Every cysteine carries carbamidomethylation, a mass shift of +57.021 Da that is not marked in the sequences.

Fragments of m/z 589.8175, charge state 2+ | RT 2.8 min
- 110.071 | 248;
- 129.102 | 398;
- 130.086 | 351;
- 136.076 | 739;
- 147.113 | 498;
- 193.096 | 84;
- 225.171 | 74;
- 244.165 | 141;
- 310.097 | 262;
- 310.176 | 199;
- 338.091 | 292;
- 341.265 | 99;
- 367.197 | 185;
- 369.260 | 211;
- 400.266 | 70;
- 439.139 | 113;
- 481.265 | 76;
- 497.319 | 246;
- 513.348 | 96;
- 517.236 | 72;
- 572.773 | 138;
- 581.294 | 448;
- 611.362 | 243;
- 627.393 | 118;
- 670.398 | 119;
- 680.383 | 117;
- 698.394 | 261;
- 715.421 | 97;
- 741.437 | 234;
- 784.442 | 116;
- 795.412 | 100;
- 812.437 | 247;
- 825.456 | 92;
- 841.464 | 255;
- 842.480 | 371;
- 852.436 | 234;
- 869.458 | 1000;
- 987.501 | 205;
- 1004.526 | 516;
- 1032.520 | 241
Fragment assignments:
* 869.458 = b8
* 136.076 = imm. Y
* 1004.526 = a9
* 147.113 = y1
* 129.102 = y1-H2O
* 130.086 = y1-NH3
* 698.394 = b6
* 841.464 = a8
* 812.437 = b7
* 497.319 = b4
* 611.362 = b5
* 1032.520 = b9
* 852.436 = b8-NH3
* 369.260 = b3
* 310.176 = y2
* 367.197 = y3
* 670.398 = a6
* 680.383 = b6-H2O
* 784.442 = a7
* 795.412 = b7-NH3
* 341.265 = a3
Peptide call: RIVQNSNGYK
Confidence: 0.99
Mods: none
Chemical formula: C50H83N17O16
Error: +0.1 ppm
Share of listed intensity explained: 66%
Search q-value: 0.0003
Observed mass: 1177.620 Da
Residues the ladder does not order: R1-V3

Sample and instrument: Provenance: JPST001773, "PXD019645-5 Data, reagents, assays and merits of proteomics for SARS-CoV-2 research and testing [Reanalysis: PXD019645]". Protease for the digest: trypsin. Data acquired on Orbitrap Fusion Lumos.